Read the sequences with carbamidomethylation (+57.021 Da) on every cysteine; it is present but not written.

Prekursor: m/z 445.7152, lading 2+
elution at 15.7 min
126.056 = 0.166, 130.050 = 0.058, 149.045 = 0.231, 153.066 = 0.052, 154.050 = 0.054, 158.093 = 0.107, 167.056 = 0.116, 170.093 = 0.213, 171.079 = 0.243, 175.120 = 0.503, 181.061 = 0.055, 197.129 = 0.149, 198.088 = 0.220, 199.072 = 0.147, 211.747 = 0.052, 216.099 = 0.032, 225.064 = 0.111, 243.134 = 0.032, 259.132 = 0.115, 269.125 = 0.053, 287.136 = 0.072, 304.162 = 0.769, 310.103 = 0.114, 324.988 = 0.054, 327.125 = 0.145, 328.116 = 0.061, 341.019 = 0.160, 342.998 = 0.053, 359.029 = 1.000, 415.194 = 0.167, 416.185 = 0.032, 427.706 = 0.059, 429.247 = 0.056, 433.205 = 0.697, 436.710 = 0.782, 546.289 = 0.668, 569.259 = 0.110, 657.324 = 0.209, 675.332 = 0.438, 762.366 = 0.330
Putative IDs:
#1 QSELEER: confident, 99%
Monoisotopic mass: 889.4141 Da | Protein match: Invasion associated locus B family protein (BruAb2_0649, Q577X4) | Protein's organism: Brucella abortus
Identified fragments:
126.056 = 0.166 <none>, 130.050 = 0.058 <none>, 149.045 = 0.231 <none>, 153.066 = 0.052 <none>, 154.050 = 0.054 <none>, 158.093 = 0.107 <y1-NH3>, 167.056 = 0.116 <none>, 170.093 = 0.213 <none>, 171.079 = 0.243 <none>, 175.120 = 0.503 <y1>, 181.061 = 0.055 <none>, 197.129 = 0.149 <none>, 198.088 = 0.220 <b2-H2O>, 199.072 = 0.147 <b2-NH3>, 211.747 = 0.052 <none>, 216.099 = 0.032 <b2>, 225.064 = 0.111 <none>, 243.134 = 0.032 <int EL>, 259.132 = 0.115 <none>, 269.125 = 0.053 <none>, 287.136 = 0.072 <y2-NH3>, 304.162 = 0.769 <y2>, 310.103 = 0.114 <none>, 324.988 = 0.054 <none>, 327.125 = 0.145 <none>, 328.116 = 0.061 <b3-NH3>, 341.019 = 0.160 <none>, 342.998 = 0.053 <none>, 359.029 = 1.000 <none>, 415.194 = 0.167 <y3-H2O>, 416.185 = 0.032 <none>, 427.706 = 0.059 <none>, 429.247 = 0.056 <none>, 433.205 = 0.697 <y3>, 436.710 = 0.782 <precursor-H2O 2+>, 546.289 = 0.668 <y4>, 569.259 = 0.110 <b5-H2O>, 657.324 = 0.209 <y5-H2O>, 675.332 = 0.438 <y5>, 762.366 = 0.330 <y6>

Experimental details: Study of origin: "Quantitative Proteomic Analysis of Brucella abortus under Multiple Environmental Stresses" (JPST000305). Material from Brucella abortus was analysed. Conditions of this sample: strain: 104-M; material: cells. The protease used was trypsin. Instrument: Q Exactive.